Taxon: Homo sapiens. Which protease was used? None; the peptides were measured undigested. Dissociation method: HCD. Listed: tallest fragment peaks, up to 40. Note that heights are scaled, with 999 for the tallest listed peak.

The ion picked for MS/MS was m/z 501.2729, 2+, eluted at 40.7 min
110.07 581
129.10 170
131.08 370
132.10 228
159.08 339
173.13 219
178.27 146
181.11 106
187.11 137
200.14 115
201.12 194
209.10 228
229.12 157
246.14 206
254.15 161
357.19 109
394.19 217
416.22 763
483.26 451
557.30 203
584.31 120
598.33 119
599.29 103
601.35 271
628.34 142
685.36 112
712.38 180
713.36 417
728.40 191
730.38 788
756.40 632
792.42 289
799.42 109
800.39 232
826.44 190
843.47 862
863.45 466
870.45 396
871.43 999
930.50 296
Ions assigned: a2 (131.08); y1 (132.10); b2 (159.08); internal SL-CO (173.13); internal SL (201.12); y2-NH3 (229.12); y2 (246.14); b3-H2O (254.15); y6-NH3²⁺ (357.19); b5 (557.30); y5 (601.35); b6 (628.34); y6-H2O (712.38); y6-NH3 (713.36); a7 (728.40); y6 (730.38); b7 (756.40); y7-NH3 (826.44); y7 (843.47); b8 (870.45); y8 (930.50)
Match: ASLERAQNL (secure)
Theoretical neutral mass: 1000.5302 Da
Error: +1.1 ppm
Intensity explained: 55%
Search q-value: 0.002
Protein match: SUMO-activating enzyme subunit 1 (SAE1, Q9UBE0)
Protein positions: 94-102
Taxon: Homo sapiens
Measured neutral mass: 1000.531 Da